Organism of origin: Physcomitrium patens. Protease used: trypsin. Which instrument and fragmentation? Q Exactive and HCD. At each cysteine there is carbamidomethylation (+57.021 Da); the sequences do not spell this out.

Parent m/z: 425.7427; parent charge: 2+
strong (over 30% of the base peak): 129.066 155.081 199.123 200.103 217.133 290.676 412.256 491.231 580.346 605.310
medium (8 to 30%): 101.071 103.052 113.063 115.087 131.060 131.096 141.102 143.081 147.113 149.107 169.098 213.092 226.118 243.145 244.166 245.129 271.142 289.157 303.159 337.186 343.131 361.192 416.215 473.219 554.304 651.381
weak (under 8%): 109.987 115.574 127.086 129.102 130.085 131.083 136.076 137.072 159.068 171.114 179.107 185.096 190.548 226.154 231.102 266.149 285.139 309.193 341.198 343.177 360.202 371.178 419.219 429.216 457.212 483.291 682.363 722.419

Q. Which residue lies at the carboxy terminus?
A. Lysine, K.

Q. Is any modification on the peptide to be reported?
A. No modification to report.

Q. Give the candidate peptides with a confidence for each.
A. GAAAPAPAPK
Confidence in the match: 0.99

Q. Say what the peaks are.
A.
101.071 a2
129.066 b2
129.102 y1-H2O
130.085 y1-NH3
147.113 y1
200.103 b3
226.154 y2-H2O
243.145 a4
244.166 y2
266.149 PAP internal
271.142 b4
290.676 y6++
337.186 APAP internal
412.256 y4
483.291 y5
580.346 y6
651.381 y7
722.419 y8

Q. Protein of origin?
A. Thylakoid soluble phosphoprotein TSP9 (LOC112293990, A0A7I3YYL0), residues 159 to 168.